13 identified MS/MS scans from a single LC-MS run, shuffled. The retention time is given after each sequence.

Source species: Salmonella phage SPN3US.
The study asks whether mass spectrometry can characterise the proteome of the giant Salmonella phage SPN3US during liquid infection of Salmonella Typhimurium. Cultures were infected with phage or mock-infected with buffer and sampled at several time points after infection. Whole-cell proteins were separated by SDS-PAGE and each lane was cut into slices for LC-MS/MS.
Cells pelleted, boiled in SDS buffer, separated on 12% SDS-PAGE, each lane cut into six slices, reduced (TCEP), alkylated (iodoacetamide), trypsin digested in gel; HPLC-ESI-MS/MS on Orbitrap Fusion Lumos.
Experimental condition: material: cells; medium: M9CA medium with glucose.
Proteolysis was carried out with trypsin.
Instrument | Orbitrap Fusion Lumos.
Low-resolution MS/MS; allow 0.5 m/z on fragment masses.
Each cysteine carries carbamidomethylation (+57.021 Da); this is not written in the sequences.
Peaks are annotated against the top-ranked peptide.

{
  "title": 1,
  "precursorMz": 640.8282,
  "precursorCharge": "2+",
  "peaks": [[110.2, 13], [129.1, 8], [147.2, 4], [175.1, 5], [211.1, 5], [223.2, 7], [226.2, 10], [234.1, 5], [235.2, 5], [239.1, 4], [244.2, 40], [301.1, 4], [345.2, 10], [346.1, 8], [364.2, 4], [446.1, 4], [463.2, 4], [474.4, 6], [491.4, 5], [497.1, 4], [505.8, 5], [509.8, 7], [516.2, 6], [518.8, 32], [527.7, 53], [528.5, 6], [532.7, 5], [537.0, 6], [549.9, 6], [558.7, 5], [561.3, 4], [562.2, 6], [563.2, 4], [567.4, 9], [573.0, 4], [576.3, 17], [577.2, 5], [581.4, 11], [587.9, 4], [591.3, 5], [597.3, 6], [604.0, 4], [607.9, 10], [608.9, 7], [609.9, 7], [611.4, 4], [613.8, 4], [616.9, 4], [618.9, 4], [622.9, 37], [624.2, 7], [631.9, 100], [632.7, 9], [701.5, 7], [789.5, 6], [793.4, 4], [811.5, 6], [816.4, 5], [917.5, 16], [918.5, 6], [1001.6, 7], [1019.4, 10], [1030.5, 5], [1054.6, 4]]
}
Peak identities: imm. H 110.2 | y1-H2O 129.1 | y1 147.2 | y2-H2O 226.2 | y2 244.2 | y3 345.2 | b3 364.2 | y4 474.4 | y9-H2O(2+) 518.8 | y9(2+) 527.7 | b5-H2O 562.2 | y10-H2O(2+) 567.4 | y10(2+) 576.3 | prec-H2O(2+) 631.9 | y6 701.5 | b7-H2O 789.5 | y7 816.4 | y8 917.5 | b9-H2O 1019.4 | y9 1054.6
Proposed sequence: EPHTDKVETPK - 0.99
Eluted at 35.1 min

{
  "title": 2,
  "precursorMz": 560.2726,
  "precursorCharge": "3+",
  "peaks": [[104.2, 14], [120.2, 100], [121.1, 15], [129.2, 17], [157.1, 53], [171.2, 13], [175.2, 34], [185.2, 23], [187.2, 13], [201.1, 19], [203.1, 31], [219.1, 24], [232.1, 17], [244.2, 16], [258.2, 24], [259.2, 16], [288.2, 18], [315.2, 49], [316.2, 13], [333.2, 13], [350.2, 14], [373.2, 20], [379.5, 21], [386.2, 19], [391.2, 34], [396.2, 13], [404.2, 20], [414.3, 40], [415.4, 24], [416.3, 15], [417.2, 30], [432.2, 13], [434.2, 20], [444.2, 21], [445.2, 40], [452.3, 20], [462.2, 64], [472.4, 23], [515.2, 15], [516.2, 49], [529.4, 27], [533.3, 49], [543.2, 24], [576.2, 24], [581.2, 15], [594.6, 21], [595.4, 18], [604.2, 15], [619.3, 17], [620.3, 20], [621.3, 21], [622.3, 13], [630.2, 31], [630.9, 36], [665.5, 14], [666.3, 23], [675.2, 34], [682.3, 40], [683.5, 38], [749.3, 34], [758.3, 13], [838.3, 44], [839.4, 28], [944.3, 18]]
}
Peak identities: imm. M 104.2 | imm. F 120.2 | y1-H2O 157.1 | y1 175.2 | b2 203.1 | y2 288.2 | y8(3+) 315.2 | b3 350.2 | y6(2+) 379.5 | y3-H2O or b8-H2O(2+) 417.2 | y12(3+) 444.2 | b9(2+) 462.2 | y8(2+) 472.4 | y10(2+) 594.6 | y5 620.3 | y11(2+) 630.2 | y12(2+) 665.5
Proposed sequence: SDFAAMLDAHANFLR - 0.99
Eluted at 113.8 min

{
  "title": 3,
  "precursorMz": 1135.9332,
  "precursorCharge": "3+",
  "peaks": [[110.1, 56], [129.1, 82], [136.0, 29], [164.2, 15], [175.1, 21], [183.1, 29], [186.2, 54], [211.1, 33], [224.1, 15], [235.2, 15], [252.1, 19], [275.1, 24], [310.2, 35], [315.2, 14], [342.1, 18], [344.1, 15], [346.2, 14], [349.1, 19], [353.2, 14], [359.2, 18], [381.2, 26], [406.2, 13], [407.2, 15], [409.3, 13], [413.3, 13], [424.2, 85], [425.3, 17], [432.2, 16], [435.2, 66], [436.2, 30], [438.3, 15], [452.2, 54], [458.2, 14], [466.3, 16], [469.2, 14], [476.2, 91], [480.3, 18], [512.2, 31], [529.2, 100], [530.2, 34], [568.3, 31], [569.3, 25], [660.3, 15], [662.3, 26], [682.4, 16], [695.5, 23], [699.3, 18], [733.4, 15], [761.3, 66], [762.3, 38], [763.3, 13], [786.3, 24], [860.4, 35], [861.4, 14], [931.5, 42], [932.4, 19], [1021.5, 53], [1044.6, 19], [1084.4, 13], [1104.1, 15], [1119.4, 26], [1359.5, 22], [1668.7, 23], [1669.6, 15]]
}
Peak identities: imm. H 110.1 | imm. Y 136.0 | y1 175.1 | b2-H2O 183.1 | b5(2+) 275.1 | b3 315.2 | b7(2+) 381.2 | y3 432.2 | b4 452.2 | b9(2+) 466.3 | y4-NH3 512.2 | y4 529.2 | y4 M+1 530.2 | b12(2+) 660.3 | b6 662.3 | b13(2+) 695.5 | y6 699.3 | a7 733.4 | b7 761.3 | b7 M+1 762.3 | y7 786.3 | b8 860.4 | b8 M+1 861.4 | b9 931.5 | b9 M+1 932.4 | b10 or y20(2+) 1044.6 | y10 1084.4 | y13 1359.5
Proposed sequence: VTNHPLVVALCNAYGKPLVSTSANLSGLPPCR - 0.99
Eluted at 79.3 min

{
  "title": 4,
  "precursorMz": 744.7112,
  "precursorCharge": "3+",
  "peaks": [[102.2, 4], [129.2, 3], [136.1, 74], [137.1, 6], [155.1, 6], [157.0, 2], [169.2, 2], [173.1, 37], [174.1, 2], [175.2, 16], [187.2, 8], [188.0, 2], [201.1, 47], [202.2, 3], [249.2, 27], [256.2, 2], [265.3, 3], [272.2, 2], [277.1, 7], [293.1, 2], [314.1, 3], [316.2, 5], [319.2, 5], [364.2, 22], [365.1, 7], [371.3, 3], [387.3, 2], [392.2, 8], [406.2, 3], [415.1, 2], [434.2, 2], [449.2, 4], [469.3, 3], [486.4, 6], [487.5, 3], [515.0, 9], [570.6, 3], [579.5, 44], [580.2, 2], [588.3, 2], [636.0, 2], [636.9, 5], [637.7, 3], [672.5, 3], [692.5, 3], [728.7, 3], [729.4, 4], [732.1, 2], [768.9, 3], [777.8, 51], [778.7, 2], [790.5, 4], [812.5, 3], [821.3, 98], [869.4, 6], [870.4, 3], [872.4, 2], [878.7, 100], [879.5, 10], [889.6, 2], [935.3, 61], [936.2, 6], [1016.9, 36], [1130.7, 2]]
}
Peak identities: imm. Y 136.1 | a2 173.1 | y1 175.2 | b2 201.1 | y2-H2O 256.2 | b3 364.2 | b3 M+1 365.1 | y3 387.3 | y4-NH3 469.3 | y4 486.4 | y8(2+) 515.0 | y9(2+) 579.5 | y10(2+) 636.9 | y13(2+) 777.8 | y14(2+) 821.3 | y7 872.4 | y15(2+) 878.7 | y16(2+) 935.3 | y17(2+) 1016.9
Proposed sequence: AEYLDSPAIDEREQEVLVR - 0.99
Eluted at 68.2 min

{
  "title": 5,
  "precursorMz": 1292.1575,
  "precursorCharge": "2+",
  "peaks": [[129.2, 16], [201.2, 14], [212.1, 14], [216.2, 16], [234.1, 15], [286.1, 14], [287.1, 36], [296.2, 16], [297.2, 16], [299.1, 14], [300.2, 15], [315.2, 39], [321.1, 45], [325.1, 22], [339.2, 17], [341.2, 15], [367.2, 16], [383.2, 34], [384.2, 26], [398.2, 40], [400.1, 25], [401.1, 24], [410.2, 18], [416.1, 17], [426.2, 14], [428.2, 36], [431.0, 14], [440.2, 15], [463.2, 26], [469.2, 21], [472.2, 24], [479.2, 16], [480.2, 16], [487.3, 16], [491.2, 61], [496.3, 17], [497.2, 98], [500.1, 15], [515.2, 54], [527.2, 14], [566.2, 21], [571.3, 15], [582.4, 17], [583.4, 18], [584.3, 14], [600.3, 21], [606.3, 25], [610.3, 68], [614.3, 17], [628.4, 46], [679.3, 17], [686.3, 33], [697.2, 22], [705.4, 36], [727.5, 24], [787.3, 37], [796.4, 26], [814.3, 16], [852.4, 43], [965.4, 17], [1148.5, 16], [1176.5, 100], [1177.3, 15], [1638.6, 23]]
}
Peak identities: y1-H2O 129.2 | b3 or y2-H2O 216.2 | y2 234.1 | a4 287.1 | b4-H2O 297.2 | b4 315.2 | y3 321.1 | b5-H2O 410.2 | b5 428.2 | a6 487.3 | y5 491.2 | b6-H2O 497.2 | b6 515.2 | a7 600.3 | y6 606.3 | b7-H2O 610.3 | b7 628.4 | y7 705.4 | b8 727.5 | b9-H2O 796.4 | b9 814.3 | y8 852.4 | y9 965.4 | y11 1176.5
Proposed sequence: TGGVLSLVSMPSYDPNLFVDGISSK - 0.99
Eluted at 104.1 min

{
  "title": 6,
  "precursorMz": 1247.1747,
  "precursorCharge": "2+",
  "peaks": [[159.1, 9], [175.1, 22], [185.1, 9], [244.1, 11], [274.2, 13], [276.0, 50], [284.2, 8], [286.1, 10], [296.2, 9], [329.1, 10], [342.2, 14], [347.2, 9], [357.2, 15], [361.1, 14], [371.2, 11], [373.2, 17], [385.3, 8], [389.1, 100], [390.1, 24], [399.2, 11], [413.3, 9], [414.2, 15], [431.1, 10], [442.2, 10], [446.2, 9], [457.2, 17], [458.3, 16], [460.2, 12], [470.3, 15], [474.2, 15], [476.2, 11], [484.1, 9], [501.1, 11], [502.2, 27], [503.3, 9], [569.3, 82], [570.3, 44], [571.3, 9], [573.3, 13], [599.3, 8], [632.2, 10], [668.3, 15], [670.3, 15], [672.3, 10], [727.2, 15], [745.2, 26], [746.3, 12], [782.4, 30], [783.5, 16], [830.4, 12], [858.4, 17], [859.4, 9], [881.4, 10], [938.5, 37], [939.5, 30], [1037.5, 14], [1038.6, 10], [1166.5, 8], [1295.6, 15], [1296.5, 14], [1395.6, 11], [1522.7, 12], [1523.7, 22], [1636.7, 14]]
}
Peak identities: y1 175.1 | y2 274.2 | b2 276.0 | a3 361.1 | y3 373.2 | b3 389.1 | b3 M+1 390.1 | a4 474.2 | b4-H2O 484.1 | b4 502.2 | b4 M+1 503.3 | y5 569.3 | b5 573.3 | y6 668.3 | b6-H2O 670.3 | b7-H2O 727.2 | b7 745.2 | b7 M+1 746.3 | y7 782.4 | y7 M+1 783.5 | a8 830.4 | b8 858.4 | b8 M+1 859.4 | y8 881.4 | y9 938.5 | y10 1037.5 | y10 M+1 1038.6 | y11 1166.5 | y12 1295.6 | y12 M+1 1296.5 | y15 1522.7
Proposed sequence: CDLIADGIIGAVEEVGVNVPVVVR - 0.99
Eluted at 145.2 min

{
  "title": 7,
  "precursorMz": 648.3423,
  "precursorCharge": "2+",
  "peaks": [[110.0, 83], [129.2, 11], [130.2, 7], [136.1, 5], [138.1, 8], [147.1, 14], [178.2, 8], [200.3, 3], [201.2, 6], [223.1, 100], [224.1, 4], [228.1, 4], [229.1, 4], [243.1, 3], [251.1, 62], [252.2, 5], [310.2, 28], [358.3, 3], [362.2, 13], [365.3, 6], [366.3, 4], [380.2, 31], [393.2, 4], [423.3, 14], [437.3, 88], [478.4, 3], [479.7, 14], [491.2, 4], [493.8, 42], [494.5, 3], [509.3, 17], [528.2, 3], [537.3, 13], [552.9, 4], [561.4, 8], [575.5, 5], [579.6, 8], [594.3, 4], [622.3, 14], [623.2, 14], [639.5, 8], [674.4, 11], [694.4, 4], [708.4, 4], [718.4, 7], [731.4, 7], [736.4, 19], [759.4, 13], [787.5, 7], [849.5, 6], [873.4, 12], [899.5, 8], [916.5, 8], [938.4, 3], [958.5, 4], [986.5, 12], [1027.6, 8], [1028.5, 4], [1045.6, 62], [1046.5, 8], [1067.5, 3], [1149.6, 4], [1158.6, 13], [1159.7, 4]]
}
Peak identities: y1-H2O 129.2 | imm. Y 136.1 | y1 147.1 | a2 223.1 | b2 251.1 | y2 310.2 | b3-H2O 362.2 | b3 380.2 | y3 423.3 | b7(2+) 437.3 | b4-H2O 491.2 | b8(2+) 493.8 | b4 509.3 | y4 537.3 | a5 594.3 | b5 622.3 | prec-H2O(2+) 639.5 | y5 674.4 | a6 731.4 | b6 759.4 | y6 787.5 | b7 873.4 | y7-NH3 899.5 | y7 916.5 | a8 958.5 | b8 986.5 | y8-H2O 1027.6 | y8 1045.6 | y8 M+1 1046.5 | b9 1149.6 | y9 1158.6 | y9 M+1 1159.7
Proposed sequence: HIEELHNLYK - 0.99
Eluted at 47.0 min

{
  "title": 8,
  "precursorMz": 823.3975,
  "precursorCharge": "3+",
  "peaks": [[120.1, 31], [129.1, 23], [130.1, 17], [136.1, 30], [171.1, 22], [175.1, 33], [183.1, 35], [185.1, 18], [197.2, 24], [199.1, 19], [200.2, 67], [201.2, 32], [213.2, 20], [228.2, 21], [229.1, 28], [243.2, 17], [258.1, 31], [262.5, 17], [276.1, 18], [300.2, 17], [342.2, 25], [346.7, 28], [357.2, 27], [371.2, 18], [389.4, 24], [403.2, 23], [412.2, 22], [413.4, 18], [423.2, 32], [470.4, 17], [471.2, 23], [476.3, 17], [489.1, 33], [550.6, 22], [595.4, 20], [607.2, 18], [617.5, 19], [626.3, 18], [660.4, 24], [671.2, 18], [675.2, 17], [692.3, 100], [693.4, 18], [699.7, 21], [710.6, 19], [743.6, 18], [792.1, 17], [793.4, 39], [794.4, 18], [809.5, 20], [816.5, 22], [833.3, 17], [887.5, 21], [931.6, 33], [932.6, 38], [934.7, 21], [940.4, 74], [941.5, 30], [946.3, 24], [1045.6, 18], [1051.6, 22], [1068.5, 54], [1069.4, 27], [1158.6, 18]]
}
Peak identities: imm. F 120.1 | y1 175.1 | b3 258.1 | y2 276.1 | y6(2+) 346.7 | y3 423.2 | b5 476.3 | y5 595.4 | y6 692.3 | y6 M+1 693.4 | y7 793.4 | y7 M+1 794.4 | b8 833.3 | y8 940.4 | y8 M+1 941.5 | b9 946.3 | y9 1068.5 | y9 M+1 1069.4
Proposed sequence: ADAAM[+15.9949]LDELINNIQFTPGDFTR - 0.99
Eluted at 104.3 min

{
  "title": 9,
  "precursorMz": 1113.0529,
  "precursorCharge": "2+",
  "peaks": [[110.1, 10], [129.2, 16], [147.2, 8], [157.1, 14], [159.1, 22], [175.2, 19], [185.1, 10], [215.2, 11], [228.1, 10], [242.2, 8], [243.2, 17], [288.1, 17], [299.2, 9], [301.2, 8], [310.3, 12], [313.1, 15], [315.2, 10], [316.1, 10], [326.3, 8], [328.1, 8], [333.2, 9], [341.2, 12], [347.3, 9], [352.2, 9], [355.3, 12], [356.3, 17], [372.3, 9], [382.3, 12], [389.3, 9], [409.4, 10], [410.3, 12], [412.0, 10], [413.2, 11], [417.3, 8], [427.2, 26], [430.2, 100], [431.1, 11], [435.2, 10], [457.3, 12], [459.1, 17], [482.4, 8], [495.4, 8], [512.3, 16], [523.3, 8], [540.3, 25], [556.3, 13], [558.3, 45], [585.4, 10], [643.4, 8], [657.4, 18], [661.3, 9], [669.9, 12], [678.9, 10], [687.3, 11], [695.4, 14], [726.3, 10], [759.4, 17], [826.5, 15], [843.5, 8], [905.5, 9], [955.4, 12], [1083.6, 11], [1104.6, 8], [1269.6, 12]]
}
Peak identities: imm. H 110.1 | a2 or y1-H2O 157.1 | imm. W 159.1 | y1 175.2 | b2 185.1 | b3 313.1 | y3-H2O 315.2 | y3-NH3 316.1 | y3 333.2 | b4-NH3 410.3 | y4-NH3 413.2 | b4 427.2 | y4 430.2 | y4 M+1 431.1 | a5 512.3 | b5-NH3 523.3 | b5 540.3 | y5 558.3 | y6 695.4 | b6 726.3 | y7 826.5 | y13(2+) 843.5 | y8 955.4 | y9 1083.6 | y10 1269.6
Proposed sequence: ALQNLWETWQEMHKPGTR - 0.99
Eluted at 78.6 min

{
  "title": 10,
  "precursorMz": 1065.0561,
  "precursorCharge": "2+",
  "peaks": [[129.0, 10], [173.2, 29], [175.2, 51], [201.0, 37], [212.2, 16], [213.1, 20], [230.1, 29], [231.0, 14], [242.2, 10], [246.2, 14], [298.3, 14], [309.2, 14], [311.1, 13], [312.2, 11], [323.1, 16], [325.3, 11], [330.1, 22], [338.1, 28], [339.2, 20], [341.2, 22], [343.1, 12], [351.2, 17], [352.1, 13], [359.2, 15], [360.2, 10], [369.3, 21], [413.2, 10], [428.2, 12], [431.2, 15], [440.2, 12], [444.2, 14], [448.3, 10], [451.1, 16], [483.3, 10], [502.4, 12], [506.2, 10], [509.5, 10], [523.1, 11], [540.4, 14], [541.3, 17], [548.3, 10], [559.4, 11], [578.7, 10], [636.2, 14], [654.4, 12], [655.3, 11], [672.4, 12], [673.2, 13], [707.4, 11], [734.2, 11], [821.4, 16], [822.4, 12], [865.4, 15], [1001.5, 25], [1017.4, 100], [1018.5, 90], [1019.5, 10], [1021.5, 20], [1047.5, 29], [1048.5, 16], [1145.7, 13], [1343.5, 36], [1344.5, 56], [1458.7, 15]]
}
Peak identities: a2 173.2 | y1 175.2 | b2 201.0 | b3 330.1 | y2 338.1 | b4-H2O 413.2 | b4 431.2 | y3 451.1 | b5-H2O 541.3 | b5 559.4 | b6-H2O 654.4 | b6 or y11(2+) 672.4 | y5 707.4 | y6 821.4 | b8-H2O 865.4 | y8 1017.4 | y9 1145.7 | y11 1343.5
Proposed sequence: TVETQLNPTQPVNQQIYR - 0.99
Eluted at 55.0 min

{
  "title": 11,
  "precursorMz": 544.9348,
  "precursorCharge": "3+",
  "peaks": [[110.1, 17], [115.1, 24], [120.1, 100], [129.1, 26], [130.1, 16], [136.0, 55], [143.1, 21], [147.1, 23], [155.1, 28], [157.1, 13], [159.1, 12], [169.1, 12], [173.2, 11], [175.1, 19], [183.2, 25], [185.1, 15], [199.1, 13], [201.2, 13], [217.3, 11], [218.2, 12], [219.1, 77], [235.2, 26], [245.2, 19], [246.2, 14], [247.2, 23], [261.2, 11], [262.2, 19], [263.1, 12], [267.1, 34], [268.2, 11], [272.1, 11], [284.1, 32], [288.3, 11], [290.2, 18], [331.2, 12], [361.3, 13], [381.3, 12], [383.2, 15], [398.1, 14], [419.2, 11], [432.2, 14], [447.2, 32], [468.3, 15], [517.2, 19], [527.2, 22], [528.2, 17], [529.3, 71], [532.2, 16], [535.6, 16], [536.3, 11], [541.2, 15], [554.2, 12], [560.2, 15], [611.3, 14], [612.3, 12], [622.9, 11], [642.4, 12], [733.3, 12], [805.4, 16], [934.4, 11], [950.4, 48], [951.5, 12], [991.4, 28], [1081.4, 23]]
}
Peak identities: imm. H 110.1 | a2 115.1 | imm. F 120.1 | imm. Y 136.0 | b2 143.1 | y1 147.1 | y2-NH3 201.2 | y2 218.2 | a3 262.2 | b3-H2O 272.1 | b3 290.2 | y3 331.2 | a4 or y9(3+) 361.3 | b8-H2O(2+) 419.2 | y7(2+) 447.2 | y4 468.3 | y9(2+) 541.2 | y10(2+) 622.9 | y8 950.4 | y8 M+1 951.5 | y9 1081.4
Proposed sequence: AAFVYMGDFYHLAK - 0.99
Eluted at 75.0 min

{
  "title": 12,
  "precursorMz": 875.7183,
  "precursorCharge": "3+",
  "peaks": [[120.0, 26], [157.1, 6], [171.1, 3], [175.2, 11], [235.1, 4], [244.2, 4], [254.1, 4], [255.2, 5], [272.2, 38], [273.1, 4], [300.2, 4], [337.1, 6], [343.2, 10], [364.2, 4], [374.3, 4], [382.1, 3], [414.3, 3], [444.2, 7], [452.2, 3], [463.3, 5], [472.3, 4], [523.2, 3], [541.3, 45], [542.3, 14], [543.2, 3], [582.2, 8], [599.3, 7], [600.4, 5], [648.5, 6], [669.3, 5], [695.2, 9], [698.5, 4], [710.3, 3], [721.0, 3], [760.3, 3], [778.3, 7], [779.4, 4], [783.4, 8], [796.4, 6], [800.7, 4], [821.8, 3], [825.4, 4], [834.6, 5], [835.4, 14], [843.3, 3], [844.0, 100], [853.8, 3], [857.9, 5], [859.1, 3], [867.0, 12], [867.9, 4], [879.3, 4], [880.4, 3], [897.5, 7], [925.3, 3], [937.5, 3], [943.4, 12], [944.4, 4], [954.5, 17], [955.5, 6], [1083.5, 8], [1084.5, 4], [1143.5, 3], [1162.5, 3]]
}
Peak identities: imm. F 120.0 | y1-H2O 157.1 | y1 175.2 | y2-H2O 254.1 | y2 272.2 | b3 337.1 | y3 343.2 | y4 444.2 | b4 452.2 | y5 541.3 | y5 M+1 542.3 | y6 669.3 | b6 695.2 | b7-H2O 778.3 | y7 783.4 | b7 796.4 | y8 897.5 | b8-H2O 925.3 | y9-NH3 937.5 | b8 943.4 | b8 M+1 944.4 | y9 954.5 | y9 M+1 955.5 | y10 1083.5 | y10 M+1 1084.5 | b10-H2O 1143.5
Proposed sequence: [-17.0265]-QPQDKDTM[+15.9949]FAFSM[+15.9949]EGNNQPTAPR - 0.99
Eluted at 57.4 min

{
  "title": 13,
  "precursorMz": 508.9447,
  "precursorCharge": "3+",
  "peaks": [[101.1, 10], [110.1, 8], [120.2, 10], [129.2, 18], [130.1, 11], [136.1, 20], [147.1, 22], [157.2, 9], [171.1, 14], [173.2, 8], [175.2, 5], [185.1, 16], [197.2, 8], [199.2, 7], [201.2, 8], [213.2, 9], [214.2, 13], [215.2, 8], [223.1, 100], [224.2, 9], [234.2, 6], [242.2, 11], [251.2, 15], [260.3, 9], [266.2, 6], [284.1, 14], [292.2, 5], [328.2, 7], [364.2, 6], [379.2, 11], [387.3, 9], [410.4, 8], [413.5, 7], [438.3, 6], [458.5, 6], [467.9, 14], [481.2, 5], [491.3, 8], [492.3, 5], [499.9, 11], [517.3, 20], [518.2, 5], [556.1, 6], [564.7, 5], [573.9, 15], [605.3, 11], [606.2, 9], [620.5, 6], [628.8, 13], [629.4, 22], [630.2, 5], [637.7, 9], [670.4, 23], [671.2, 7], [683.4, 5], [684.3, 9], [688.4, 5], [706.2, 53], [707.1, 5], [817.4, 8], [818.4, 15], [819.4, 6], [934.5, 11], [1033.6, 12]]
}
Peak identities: imm. H 110.1 | y1-H2O 129.2 | imm. Y 136.1 | y1 147.1 | y3(2+) 199.2 | a2 223.1 | b2 251.2 | y2-H2O 266.2 | y2 284.1 | b3 379.2 | y7(2+) or b7(2+) 410.4 | y8(2+) 467.9 | y9(2+) 517.3 | y10(2+) 573.9 | y5 605.3 | y11(2+) 637.7 | b6 or y6 706.2 | y8 934.5 | y9 1033.6
Proposed sequence: SYQIVDITHAIHK - 0.99
Eluted at 67.9 min